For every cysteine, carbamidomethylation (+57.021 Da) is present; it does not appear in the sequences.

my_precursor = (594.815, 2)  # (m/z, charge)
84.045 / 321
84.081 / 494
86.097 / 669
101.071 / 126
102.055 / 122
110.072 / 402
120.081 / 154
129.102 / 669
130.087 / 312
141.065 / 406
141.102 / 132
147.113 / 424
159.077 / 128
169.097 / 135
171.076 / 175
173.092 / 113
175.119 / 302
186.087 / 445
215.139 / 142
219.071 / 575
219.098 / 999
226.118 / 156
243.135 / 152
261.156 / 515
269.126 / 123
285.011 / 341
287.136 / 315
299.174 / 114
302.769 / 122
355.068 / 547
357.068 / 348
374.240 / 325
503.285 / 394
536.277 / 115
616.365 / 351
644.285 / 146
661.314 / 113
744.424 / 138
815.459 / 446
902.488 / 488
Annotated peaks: 147.113 y1; 261.156 y2; 374.240 y3; 503.285 y4; 616.365 y5; 744.424 y6; 815.459 y7; 902.488 y8; 186.087 b3; 287.136 b4; 129.102 y1-H2O; 130.087 y1-NH3; 269.126 b4-H2O; 84.045 Imm-E-H2O; 84.081 Imm-K-NH3; 86.097 Imm-L/I; 101.071 Imm-Q; 102.055 Imm-E
Suggested sequence: GGATSAQIELNK
Certainty: near certain
Modifications: none
Monoisotopic mass: 1187.6146 Da
Matched intensity: 53%
Order taken from the database: G1-A3

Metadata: The sample is from Drosophila melanogaster. Sample details: material: flight muscle. Proteins were proteolysed with trypsin. Instrument: Q Exactive HF (fragmentation by HCD).